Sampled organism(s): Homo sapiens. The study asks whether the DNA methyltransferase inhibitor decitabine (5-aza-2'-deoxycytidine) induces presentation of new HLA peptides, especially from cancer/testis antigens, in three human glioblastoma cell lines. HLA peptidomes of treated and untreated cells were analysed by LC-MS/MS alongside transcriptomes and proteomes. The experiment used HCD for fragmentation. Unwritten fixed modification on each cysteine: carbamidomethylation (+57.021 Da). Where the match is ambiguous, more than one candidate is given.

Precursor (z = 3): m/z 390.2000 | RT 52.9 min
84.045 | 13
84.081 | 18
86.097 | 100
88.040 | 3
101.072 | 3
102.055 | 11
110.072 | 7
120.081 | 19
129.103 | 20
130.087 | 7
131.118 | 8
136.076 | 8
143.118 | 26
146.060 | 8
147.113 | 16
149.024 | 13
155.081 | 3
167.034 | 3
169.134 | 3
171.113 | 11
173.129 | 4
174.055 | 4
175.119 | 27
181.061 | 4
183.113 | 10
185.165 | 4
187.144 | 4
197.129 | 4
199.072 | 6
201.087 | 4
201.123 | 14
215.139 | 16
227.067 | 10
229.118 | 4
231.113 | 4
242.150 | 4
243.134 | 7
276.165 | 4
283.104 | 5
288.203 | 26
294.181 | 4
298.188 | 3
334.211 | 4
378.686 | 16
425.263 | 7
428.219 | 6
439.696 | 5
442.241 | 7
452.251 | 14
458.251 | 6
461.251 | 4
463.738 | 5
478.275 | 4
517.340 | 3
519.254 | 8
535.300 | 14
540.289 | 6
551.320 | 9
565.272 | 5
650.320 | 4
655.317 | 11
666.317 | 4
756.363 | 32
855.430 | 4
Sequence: LQ[Deamidated]AVTDDHIR
Certainty: moderate, 75%
Also possible: LQAVTDDHIR as its M+1 isotope (very low, 10%)
A deamidated peptide is hard to tell from a heavier isotope of the unmodified one.
Taxon: Homo sapiens
Observed mass: 1167.578 Da
Assignments (top candidate):
| m/z | ion |
|---|---|
| 86.10 | imm L/I |
| 88.04 | imm D |
| 110.07 | imm H |
| 143.12 | internal AV-CO |
| 171.11 | internal AV |
| 173.13 | internal VT-CO |
| 175.12 | y1 |
| 183.11 | internal VT-H2O |
| 201.09 | internal Q[Deamidated]A |
| 201.12 | internal VT |
| 215.14 | a2 |
| 243.13 | b2 |
| 288.20 | y2 |
| 378.69 | y6++ |
| 425.26 | y3 |
| 428.22 | y7++ |
| 463.74 | y8++ |
| 519.25 | y9-H2O++ |
| 540.29 | y4 |
| 655.32 | y5 |
| 756.36 | y6 |
| 855.43 | y7 |